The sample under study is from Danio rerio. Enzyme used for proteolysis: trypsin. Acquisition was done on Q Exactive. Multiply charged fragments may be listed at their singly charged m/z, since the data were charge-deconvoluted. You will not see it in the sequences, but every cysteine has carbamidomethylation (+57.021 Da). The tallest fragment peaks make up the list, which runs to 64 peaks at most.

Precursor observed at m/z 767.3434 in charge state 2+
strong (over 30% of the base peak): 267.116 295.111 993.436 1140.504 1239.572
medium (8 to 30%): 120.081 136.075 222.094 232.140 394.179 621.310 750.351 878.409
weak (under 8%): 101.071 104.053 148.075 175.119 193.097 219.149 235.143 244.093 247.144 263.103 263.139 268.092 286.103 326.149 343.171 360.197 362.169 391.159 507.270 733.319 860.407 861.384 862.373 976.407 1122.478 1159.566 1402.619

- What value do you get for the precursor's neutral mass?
  First m/z − 1.00728, then × 2: 1532.672 Da.

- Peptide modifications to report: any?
  No modification to report.

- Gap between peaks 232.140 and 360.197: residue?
  For a gap of 128.057, the match is glutamine (Q), with residue mass 128.059.

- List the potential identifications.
  MYVFDQENFQGR (firm, 99%)

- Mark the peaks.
  - 101.071: imm Q
- 104.053: imm M
- 120.081: imm F
- 136.075: imm Y
- 175.119: y1
- 219.149: int VF-CO
- 232.140: y2
- 235.143: int YV-CO
- 244.093: int DQ
- 247.144: int VF
- 263.103: int FD
- 263.139: int YV
- 267.116: a2
- 295.111: b2
- 343.171: y3-NH3
- 360.197: y3
- 362.169: int VFD
- 391.159: int FDQ
- 394.179: b3
- 507.270: y4
- 621.310: y5
- 733.319: y6-NH3
- 750.351: y6
- 860.407: y7-H2O
- 861.384: y7-NH3
- 878.409: y7
- 976.407: y8-NH3
- 993.436: y8
- 1140.504: y9
- 1239.572: y10

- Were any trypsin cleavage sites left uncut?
  Missed cleavages: none.

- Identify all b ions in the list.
  b2 and b3.